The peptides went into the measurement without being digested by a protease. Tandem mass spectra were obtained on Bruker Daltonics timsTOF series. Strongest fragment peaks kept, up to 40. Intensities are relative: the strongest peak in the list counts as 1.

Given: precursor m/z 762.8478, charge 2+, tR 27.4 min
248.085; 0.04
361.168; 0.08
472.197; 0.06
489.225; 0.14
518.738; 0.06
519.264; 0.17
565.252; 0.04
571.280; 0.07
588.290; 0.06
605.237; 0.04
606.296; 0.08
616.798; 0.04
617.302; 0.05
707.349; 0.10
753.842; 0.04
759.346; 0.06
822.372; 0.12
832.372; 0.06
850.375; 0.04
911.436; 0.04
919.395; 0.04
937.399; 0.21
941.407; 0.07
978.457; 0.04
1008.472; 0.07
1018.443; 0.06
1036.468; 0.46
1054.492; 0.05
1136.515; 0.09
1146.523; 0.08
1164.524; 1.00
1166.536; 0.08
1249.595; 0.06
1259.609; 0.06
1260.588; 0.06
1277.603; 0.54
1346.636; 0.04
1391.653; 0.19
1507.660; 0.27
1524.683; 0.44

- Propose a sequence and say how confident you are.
  FGKWSTDDVQIND [secure, 99%]

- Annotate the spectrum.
  - 248.085: y2
- 361.168: y3
- 489.225: y4
- 588.290: y5
- 919.395: y8
- 519.264: b4
- 606.296: b5
- 707.349: b6
- 822.372: b7
- 937.399: b8
- 1036.468: b9
- 518.738: b9^2
- 1164.524: b10
- 1277.603: b11
- 1391.653: b12
- 472.197: y4-NH3
- 1018.443: b9-H2O
- 1146.523: b10-H2O
- 1259.609: b11-H2O
- 1260.588: b11-NH3
- 1008.472: a9
- 1136.515: a10
- 1249.595: a11
- 753.842: parent-H2O^2
- 1524.683: parent

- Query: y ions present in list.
  y2, y3, y4, y5 and y8.

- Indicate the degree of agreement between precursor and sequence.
  m/z calculated: 762.8519. Resulting error: -5.4 ppm.